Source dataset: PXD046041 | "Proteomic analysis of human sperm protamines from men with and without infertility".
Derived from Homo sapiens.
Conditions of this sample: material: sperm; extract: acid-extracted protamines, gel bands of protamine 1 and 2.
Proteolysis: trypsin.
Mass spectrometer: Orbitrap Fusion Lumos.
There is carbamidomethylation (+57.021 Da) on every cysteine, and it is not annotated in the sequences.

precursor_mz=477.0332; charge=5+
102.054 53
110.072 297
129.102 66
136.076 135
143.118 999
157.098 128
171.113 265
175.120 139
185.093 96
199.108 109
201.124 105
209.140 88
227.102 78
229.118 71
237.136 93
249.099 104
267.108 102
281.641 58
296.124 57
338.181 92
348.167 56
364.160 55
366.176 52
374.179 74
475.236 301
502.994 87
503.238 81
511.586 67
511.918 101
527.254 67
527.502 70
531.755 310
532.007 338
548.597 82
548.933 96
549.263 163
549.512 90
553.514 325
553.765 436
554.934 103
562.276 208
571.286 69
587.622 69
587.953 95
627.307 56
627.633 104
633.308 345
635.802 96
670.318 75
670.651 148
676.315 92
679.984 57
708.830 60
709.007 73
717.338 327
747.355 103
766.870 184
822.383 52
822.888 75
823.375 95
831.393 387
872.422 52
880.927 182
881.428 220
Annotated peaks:
175.12: y1 +R
338.18: y2 +Y
475.24: y3 +H
562.28: y4 +S
281.64: y4^2+
747.36: y6 +GQ
374.18: y6^2+
571.29: y9^2+ +RTH
635.80: y10^2+ +E
717.34: y11^2+ +Y
766.87: y12^2+ +V
511.59: y12^3+
831.39: y13^2+ +E
880.93: y14^2+ +V
587.62: y14^3+
633.31: y15^3+ +H
676.32: y16^3+ +E
171.11: b2 +GL
708.83: y11-NH3^2+
822.38: y13-H2O^2+
822.89: y13-NH3^2+
872.42: y14-NH3^2+
143.12: a2
157.10: internal SP-CO
185.09: internal SP
199.11: internal PE-CO
201.12: internal LS
209.14: internal HV-CO
227.10: internal PE
229.12: internal VE
237.14: internal HV
249.10: internal EH-H2O
267.11: internal EH
348.17: internal EHV-H2O
364.16: internal PEH
366.18: internal EHV
102.05: imm(E)
110.07: imm(H)
136.08: imm(Y)
511.92: y12^3+ M+1
587.95: y14^3+ M+1
881.43: y14^2+ M+1
Suggested sequence: GLSPEHVEVYERTHGQSHYR
Reliability: 99%
PTMs: none | Monoisotopic mass: 2380.1309 Da | Precursor error: -0.5 ppm | Intensity explained: 68% | Source protein: Protamine-2 (PRM2, P04554) | Protein positions: 35-54 | Protein's organism: Homo sapiens | Residues whose order the peaks leave open: G1-L2, S3-P4, R12-H14, G15-Q16